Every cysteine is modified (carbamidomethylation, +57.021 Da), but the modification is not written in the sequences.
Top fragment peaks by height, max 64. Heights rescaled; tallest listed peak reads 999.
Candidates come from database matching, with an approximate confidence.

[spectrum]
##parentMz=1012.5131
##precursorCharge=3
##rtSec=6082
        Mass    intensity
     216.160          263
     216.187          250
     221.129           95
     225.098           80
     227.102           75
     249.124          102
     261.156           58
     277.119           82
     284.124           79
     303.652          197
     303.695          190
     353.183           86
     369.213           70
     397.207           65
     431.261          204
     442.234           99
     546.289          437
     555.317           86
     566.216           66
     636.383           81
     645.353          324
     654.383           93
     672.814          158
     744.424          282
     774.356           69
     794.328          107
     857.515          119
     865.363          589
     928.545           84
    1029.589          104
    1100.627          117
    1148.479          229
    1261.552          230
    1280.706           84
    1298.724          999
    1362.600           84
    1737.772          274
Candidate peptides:
  SHPDEVEAPEGITFEVPTATAIVVN[+0.9840]GINK - 0.98
Molecular formula: C134H211N33O47
Intensity explained: 79%
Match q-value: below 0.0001
Protein: Large ribosomal subunit protein uL6 (rplF, Q8DS28)
Residues: 110-138
Labelled peaks: 1298.724 y(13), 865.363 b(8), 546.289 y(5), 645.353 y(6), 744.424 y(7), 1737.772 b(16), 1261.552 b(12), 1148.479 b(11), 431.261 y(4), 672.814 b(13)-18^2, 857.515 y(8), 1100.627 y(11), 794.328 b(7), 1029.589 y(10), 249.124 int. TF, 221.129 int. TF-28, 1362.600 b(13), 1280.706 y(13)-18, 928.545 y(9), 277.119 int. FE, 225.098 b(2), 284.124 int. PEG, 227.102 int. PE, 369.213 int. VPTA, 566.216 b(5), 397.207 int. VEAP, 261.156 y(2)

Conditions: Material from Streptococcus mutans serotype C was analysed. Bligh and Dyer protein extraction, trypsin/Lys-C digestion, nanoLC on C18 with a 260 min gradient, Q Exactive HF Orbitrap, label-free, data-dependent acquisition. Cleaved with trypsin. Data acquired on Q Exactive HF.